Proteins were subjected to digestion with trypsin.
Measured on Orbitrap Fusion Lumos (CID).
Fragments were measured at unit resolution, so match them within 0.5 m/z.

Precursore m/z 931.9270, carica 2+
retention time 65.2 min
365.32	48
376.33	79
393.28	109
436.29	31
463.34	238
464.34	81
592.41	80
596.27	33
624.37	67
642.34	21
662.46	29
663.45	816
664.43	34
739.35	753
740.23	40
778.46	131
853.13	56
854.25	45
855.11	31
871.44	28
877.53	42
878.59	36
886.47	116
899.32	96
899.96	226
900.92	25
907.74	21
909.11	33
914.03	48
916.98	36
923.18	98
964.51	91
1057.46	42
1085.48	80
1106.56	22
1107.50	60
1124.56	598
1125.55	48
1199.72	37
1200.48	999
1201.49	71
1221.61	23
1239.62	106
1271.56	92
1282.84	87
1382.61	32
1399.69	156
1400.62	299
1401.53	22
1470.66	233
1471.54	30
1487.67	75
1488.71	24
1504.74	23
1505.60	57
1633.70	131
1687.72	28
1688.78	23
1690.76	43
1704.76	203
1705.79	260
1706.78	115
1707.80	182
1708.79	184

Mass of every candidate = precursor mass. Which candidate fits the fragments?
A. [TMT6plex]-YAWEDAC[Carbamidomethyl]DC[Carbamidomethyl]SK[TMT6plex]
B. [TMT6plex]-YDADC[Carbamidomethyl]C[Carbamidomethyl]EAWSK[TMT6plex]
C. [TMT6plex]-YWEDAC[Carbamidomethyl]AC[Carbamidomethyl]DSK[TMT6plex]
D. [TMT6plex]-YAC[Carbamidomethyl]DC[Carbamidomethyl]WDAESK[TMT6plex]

D fits best. Matched b and y ions per candidate: 9 for A, 8 for B, 8 for C and 19 for D.

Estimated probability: 99%
Assigned peaks: {"365.32": "a1", "376.33": "y1", "393.28": "b1", "436.29": "a2", "463.34": "y2", "464.34": "b2", "592.41": "y3", "596.27": "a3", "624.37": "b3", "663.45": "y4", "664.43": "y4 iso1", "739.35": "b4", "740.23": "b4 iso1", "778.46": "y5", "871.44": "a5", "899.32": "b5", "923.18": "parent-H2O++", "964.51": "y6", "1057.46": "a6", "1085.48": "b6", "1106.56": "y7-H2O", "1107.50": "y7-NH3", "1124.56": "y7", "1125.55": "y7 iso1", "1200.48": "b7", "1201.49": "b7 iso1", "1221.61": "y8-H2O", "1239.62": "y8", "1271.56": "b8", "1399.69": "y9", "1400.62": "b9", "1401.53": "b9 iso1", "1470.66": "y10", "1471.54": "y10 iso1", "1487.67": "b10", "1488.71": "b10 iso1"}